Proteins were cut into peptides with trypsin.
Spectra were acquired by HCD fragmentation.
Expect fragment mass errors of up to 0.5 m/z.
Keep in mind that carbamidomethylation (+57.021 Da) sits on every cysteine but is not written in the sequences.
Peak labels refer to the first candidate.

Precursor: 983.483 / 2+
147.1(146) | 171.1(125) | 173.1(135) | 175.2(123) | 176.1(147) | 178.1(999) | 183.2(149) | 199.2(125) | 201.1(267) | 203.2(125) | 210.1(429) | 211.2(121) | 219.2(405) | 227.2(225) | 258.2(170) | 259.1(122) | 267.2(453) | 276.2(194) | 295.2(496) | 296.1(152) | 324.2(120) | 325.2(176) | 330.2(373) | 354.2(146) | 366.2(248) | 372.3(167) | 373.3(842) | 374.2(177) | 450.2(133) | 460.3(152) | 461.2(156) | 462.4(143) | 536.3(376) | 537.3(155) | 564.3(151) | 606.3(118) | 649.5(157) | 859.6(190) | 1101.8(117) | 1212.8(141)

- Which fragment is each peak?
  [(147.1, "y1+ +K"), (276.2, "y2+ +E"), (373.3, "y3+ +P"), (536.3, "y4+ +Y"), (649.5, "y5+ +L"), (859.6, "y7+ +PI"), (1101.8, "y10+ +GAN"), (295.2, "b2+ +YM"), (366.2, "b3+ +A"), (258.2, "y2-H2O+"), (606.3, "b5-H2O+"), (267.2, "a2+"), (374.2, "y3+ 13C"), (537.3, "y4+ 13C")]

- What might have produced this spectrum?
  YMAEEIQGANPILYPEK
Confidence: 99%
Other candidates: none in contention

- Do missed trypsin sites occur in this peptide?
  Zero.

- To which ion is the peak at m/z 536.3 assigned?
  m/z 536.3 is due to y4+, that is, the last 4 residues (YPEK), charge 1+.

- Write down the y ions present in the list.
  y1, y2, y3, y4, y5, y7 and y10.

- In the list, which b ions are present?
  b2 and b3.